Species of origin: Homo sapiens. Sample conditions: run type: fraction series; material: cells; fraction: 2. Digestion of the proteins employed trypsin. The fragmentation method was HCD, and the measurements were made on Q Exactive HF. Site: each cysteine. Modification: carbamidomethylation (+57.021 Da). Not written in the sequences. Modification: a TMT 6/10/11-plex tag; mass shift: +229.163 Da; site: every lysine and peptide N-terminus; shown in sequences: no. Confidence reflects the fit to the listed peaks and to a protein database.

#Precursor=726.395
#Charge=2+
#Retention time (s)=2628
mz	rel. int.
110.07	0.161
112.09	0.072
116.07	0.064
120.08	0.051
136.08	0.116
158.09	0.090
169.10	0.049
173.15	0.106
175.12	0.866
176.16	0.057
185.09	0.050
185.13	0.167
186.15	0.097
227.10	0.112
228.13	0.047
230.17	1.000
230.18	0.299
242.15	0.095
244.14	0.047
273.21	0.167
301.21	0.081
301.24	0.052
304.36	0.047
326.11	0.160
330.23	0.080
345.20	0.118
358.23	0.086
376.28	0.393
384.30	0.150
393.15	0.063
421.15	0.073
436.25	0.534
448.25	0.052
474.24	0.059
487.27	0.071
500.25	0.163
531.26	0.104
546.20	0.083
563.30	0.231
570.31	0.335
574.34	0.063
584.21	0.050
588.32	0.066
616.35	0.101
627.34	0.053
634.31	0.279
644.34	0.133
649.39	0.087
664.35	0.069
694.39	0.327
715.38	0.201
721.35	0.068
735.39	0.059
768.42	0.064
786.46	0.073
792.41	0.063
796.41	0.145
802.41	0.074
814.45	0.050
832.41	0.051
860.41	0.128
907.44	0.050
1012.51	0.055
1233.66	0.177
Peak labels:
376.28 → y1+
345.20 → b1+
474.24 → b2+
531.26 → b3+
644.34 → b4+
715.38 → b5+
814.45 → b6+
574.34 → y3-CH4SO+
1012.51 → b8-CH4SO+
616.35 → a4+
786.46 → a6+
694.39 → parent-CH4SO++
230.17 → tag ion
Ranked matches:
1. DEGLAVM[Oxidation]DK	90%
Mods: oxidation on M7; Formula: C56[13C]8H108N12[15N]2O21S; Theoretical neutral mass: 1450.7743 Da; Share of listed intensity explained: 29%; Protein match: Aspartyl/asparaginyl beta-hydroxylase (ASPH, Q12797); Location: 599-607; Species: Homo sapiens; Order taken from the database: M7-D8